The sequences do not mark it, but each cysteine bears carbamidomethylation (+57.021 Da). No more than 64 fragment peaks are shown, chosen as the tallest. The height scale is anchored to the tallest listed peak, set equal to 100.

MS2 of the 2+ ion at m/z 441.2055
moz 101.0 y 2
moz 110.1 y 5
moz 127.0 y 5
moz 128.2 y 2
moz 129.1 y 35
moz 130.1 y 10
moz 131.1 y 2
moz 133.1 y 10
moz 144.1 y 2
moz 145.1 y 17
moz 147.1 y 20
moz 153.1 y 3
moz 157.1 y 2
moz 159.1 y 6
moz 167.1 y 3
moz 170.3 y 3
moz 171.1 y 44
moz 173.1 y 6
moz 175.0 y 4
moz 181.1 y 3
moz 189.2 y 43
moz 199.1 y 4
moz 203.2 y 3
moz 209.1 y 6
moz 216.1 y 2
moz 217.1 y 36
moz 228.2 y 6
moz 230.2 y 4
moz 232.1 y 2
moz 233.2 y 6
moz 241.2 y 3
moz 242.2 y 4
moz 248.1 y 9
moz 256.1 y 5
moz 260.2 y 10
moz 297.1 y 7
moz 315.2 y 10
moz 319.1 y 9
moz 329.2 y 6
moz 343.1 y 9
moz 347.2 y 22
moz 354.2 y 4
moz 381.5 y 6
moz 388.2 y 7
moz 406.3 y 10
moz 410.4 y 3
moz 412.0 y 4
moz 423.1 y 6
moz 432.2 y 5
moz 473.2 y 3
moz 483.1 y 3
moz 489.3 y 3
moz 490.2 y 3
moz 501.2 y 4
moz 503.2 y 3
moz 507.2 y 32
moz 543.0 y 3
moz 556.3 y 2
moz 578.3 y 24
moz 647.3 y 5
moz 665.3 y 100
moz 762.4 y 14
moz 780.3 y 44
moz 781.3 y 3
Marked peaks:
129.1	y1-H2O
147.1	y1
189.2	a2
199.1	b2-H2O
217.1	b2
242.2	y2-H2O
260.2	y2
329.2	y3-H2O
347.2	y3
489.3	y4-H2O
507.2	y4
578.3	y5
647.3	y6-H2O
665.3	y6
762.4	y7-H2O
780.3	y7
781.3	y7+i
Putative peptide: TDSACSLK
Conf.: 99%
Also possible: none found
Mods: only the fixed ones
Formula: C34H60N10O15S
Monoisotopic mass: 880.3960 Da
Matched intensity: 59%
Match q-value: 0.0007
Observed mass: 880.396 Da
Stretches of unproven order: none

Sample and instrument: Protease: trypsin. These spectra were measured on Orbitrap Fusion Lumos. Low-resolution MS/MS; allow 0.5 m/z on fragment masses.